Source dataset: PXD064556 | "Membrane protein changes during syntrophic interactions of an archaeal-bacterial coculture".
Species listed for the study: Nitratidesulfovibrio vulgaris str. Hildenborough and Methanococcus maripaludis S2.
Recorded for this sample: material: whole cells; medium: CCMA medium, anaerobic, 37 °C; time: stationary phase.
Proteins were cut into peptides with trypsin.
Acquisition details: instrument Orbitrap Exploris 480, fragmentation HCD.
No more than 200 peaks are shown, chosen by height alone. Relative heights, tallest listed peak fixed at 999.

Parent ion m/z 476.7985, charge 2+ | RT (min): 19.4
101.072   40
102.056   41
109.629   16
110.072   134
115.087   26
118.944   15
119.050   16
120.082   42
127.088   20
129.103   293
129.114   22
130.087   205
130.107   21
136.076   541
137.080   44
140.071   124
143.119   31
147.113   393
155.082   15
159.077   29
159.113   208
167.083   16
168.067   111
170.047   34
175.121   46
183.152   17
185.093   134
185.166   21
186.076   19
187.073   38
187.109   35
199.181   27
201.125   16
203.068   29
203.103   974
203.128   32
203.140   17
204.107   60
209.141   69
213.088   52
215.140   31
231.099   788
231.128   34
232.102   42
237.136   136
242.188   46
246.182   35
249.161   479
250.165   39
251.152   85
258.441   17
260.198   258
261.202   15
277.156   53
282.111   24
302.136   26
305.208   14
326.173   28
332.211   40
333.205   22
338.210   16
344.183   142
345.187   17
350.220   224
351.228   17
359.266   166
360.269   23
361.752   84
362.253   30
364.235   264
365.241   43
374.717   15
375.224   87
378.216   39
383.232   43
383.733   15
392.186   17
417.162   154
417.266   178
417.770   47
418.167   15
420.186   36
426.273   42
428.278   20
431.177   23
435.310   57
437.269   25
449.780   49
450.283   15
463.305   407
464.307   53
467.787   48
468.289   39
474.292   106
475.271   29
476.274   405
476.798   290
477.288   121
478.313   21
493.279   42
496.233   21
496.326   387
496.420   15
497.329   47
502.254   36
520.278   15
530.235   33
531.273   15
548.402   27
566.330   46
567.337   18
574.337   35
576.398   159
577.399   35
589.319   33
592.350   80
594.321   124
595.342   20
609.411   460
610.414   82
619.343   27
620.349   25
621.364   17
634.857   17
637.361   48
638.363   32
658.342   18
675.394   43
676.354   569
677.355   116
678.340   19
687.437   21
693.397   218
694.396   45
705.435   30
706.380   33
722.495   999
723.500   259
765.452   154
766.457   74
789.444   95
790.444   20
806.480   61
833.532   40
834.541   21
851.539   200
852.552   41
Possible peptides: {"TELLHVIK": 0.90, "TEILHVIK": 0.05}
Theoretical neutral mass: 951.5753 Da
Error: +7.5 ppm
Explained intensity: 60%
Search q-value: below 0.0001
Matched peaks for the leading candidate:
y6 722.495
a2 203.103
b2 231.099
y5 609.411
internal LLHV 463.305
y1 147.113
y4 496.326
y1-18 129.103
parent^2 476.798
internal LLH 364.235
y6 M+1 723.500
y2 260.198
internal LHV 350.220
b6 693.397
y1-17 130.087
y7 851.539
y7-18^2 417.266
y3 359.266
b3 344.183
internal HV 237.136
Imm-H 110.072
b5 594.321
internal LH 251.152
y6^2 361.752
y5 M+1 610.414
internal HV-28 209.141
b7 806.480
a2 M+1 204.107
internal LLHV M+1 464.307
b2-18 213.088
parent-18^2 467.787
y7-18^2 M+1 417.770
y4 M+1 497.329
y2-18 242.188
a5 566.330
b6 M+1 694.396
internal LLH M+1 365.241
y7^2 426.273
b2 M+1 232.102
internal ELLH 493.279
Imm-E 102.056
y7-18 833.532
parent-18^2 M+1 468.289
y6^2 M+1 362.253
b3-18 326.173
y3 M+1 360.269
y7-18 M+1 834.541
y1-18 M+1 130.107
y4-18 478.313
a5 M+1 567.337
b3 M+1 345.187
y2 M+1 261.202
y5^2 305.208
Apparently also in the isolation window: YISDVDLK, charge 2, m/z 476.76; its peaks: b2 277.156, y3 375.224, y4 474.292, y5 589.319, y6 676.354